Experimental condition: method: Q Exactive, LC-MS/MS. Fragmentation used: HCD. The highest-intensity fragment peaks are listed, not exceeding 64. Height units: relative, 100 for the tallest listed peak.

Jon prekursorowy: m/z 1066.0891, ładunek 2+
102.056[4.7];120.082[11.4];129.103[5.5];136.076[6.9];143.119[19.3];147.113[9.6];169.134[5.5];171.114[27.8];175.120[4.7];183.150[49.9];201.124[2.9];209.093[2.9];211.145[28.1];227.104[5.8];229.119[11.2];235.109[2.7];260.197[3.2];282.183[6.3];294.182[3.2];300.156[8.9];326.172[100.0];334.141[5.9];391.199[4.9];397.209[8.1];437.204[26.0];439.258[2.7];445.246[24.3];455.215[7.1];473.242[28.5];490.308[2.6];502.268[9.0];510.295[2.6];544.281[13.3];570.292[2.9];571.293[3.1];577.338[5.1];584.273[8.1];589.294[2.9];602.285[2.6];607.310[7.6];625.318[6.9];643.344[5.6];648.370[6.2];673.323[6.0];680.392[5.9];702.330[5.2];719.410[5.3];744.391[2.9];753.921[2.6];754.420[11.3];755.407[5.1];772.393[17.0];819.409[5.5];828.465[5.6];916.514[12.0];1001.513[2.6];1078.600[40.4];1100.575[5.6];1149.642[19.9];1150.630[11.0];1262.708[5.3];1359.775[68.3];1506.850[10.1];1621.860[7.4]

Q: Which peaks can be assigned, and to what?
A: y1 = 147.113; y2 = 260.197; y4 = 490.308; y5 = 577.338; y6 = 648.370; y7 = 719.410; y10 = 1078.600; y11 = 1149.642; y12 = 1262.708; y13 = 1359.775; y13++ = 680.392; y14 = 1506.850; y14++ = 753.921; y15 = 1621.860; y17++ = 916.514; b2 = 171.114; b3 = 300.156; b4 = 397.209; b5 = 510.295; b6 = 625.318; b7 = 772.393; b11 = 1150.630; y1-H2O = 129.103; b6-H2O = 607.310; a2 = 143.119; a7 = 744.391; int PI-CO = 183.150; int VE-CO = 201.124; int EP-H2O = 209.093; int PI = 211.145; int EP = 227.104; int VE = 229.119; int YA = 235.109; int PIA = 282.183; int VEP = 326.172; int VEPI = 439.258; int EPID = 455.215; int PIDF = 473.242; int PVYAA = 502.268; int PIDFP = 570.292; imm(E) = 102.056; imm(F) = 120.082; imm(Y) = 136.076

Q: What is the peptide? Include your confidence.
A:
- AVEPIDFPIAPVYAASMVLK (prob. 0.99)

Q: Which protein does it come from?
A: Acetyl-CoA acetyltransferase, mitochondrial (ACAT1, P24752), residues 319 to 338.